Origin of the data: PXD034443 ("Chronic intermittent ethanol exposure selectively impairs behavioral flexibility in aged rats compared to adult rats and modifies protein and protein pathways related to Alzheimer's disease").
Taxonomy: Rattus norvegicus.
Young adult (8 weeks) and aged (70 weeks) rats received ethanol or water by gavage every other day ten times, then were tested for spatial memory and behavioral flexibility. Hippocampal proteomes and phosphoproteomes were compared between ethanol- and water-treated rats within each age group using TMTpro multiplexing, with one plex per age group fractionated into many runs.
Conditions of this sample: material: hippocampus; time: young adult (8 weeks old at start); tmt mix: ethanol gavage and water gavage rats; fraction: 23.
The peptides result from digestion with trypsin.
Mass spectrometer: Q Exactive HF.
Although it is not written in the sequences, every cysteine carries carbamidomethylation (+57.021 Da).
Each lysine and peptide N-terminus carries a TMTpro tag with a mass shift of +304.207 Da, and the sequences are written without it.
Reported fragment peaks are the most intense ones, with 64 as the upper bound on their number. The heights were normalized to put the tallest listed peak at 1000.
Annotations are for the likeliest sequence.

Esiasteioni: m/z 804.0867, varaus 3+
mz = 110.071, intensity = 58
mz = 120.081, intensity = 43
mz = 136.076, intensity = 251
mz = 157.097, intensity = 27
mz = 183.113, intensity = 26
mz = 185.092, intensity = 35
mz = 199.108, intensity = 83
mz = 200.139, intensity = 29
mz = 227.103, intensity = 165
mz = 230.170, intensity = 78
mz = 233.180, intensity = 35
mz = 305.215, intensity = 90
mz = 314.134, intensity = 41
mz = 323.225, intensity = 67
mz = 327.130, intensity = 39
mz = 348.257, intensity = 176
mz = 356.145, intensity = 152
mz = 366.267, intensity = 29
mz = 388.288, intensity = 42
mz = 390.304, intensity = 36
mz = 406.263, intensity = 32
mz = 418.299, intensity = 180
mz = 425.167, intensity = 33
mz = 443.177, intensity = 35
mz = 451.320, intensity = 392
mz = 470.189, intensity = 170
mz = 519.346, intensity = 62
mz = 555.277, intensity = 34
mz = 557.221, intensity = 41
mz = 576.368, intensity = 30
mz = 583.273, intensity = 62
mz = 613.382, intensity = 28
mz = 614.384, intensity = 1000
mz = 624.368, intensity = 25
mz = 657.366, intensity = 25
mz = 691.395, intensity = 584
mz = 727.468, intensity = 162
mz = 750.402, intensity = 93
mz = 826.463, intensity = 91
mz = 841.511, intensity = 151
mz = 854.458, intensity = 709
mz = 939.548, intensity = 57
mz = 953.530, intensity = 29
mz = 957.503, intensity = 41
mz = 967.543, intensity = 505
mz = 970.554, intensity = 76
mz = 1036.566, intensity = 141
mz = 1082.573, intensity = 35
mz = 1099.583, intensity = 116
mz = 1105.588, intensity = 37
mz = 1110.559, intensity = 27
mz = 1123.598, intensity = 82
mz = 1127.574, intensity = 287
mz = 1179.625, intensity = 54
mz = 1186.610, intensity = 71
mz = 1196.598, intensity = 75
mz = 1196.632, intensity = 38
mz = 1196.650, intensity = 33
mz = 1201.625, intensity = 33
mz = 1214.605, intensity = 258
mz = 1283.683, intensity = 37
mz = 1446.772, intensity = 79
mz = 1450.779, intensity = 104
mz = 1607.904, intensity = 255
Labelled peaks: 451.32: y(1) +K | 614.38: y(2) +Y | 727.47: y(3) +I | 841.51: y(4) +N | 970.55: y(5) +E | 1196.65: y(7) +PE | 1283.68: y(8) +S | 418.30: b(1) +I | 519.35: b(2) +T | 576.37: b(3) +G | 691.40: b(4) +D | 854.46: b(5) +Y | 967.54: b(6) +L | 1127.57: b(7) +C | 1214.61: b(8) +S | 953.53: y(5)-NH3 | 1082.57: y(6)-NH3 | 1179.63: y(7)-NH3 | 1196.60: b(8)-H2O | 390.30: a(1) | 826.46: a(5) | 939.55: a(6) | 1099.58: a(7) | 1186.61: a(8) | 157.10: int(SP-CO) | 185.09: int(SP) | 199.11: int(PE-CO) | 227.10: int(PE) | 314.13: int(SPE) | 356.15: int(PEE) | 443.18: int(SPEE) | 470.19: int(PEEN) | 583.27: int(PEENI) | 136.08: imm Y | 305.22: cleaved tag
Assignment: ITGDYLCSPEENIYK 99%
PTMs: only the fixed ones
Calculated mass: 2409.2383 Da
Precursor error: -0.0 ppm
Intensity explained: 78%
Bond coverage: 13 of 14
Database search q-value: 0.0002
Precursor neutral mass: 2409.238 Da